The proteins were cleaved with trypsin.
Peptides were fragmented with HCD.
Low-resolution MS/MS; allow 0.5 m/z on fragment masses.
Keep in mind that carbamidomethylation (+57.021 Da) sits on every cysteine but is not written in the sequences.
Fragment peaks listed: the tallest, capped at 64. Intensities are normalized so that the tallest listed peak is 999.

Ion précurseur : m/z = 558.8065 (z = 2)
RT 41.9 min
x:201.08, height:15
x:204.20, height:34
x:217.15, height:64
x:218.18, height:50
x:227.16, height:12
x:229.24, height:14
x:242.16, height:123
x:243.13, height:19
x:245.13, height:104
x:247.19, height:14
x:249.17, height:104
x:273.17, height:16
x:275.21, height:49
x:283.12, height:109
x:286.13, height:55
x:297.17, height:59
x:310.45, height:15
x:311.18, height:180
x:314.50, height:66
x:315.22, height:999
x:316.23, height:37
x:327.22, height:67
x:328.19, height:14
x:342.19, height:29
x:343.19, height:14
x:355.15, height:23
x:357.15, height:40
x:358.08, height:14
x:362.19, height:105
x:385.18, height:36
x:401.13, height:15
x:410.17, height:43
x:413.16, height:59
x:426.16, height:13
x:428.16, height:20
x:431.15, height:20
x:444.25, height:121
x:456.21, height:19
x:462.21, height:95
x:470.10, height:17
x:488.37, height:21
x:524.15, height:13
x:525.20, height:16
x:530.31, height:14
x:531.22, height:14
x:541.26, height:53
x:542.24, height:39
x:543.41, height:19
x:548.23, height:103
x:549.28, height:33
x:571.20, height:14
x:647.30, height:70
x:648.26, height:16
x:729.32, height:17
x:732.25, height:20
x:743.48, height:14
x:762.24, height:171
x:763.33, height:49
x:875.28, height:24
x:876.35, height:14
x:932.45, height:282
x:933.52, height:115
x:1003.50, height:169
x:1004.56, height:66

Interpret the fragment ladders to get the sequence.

The precursor ion at m/z 558.8065 carries charge 2+, so its neutral mass is 1115.598 Da.

The y series is read from the C-terminus and starts from water plus a proton (19.018):
y2 204.20: +185.18 = a gap (could be A + N, or G + K/Q, in either order)
y3 275.21: +71.01 = A
y4 362.19: +86.98 = S
y5 548.23: +186.04 = W
y6 647.30: +99.07 = V
y7 762.24: +114.94 = D
y9 932.45: +170.21 = a gap (could be A + V, or G + L/I, in either order)
y10 1003.50: +71.05 = A
How far from the last y ion to MH+? 113.11 = L/I

Stepping through the b ions from the N-terminus, beginning from a proton (1.007):
b ion 242.16: +241.15 = a gap (could be K/Q + L/I, in either order)
b ion 355.15: +112.99 = L/I

Across the two ladders, b 242.16 to the complement of y 932.45: 57.00 = G

That gives LAGLDVWSA[gap 185.18]; these steps do not settle the rest. L is written for L/I.

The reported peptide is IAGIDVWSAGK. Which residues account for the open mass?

The gap of 185.18 is GK, calculated 185.116.
Its calculated mass is 1115.598 Da, and the precursor gives 1115.598.

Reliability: high
Matched peaks:
204.20 → y2
275.21 → y3
362.19 → y4
548.23 → y5
647.30 → y6
762.24 → y7
932.45 → y9
1003.50 → y10
242.16 → b3
355.15 → b4
315.22 → y6-H2O^2
327.22 → a4
541.26 → a6
549.28 → y5 isotope
648.26 → y6 isotope
763.33 → y7 isotope
933.52 → y9 isotope
1004.56 → y10 isotope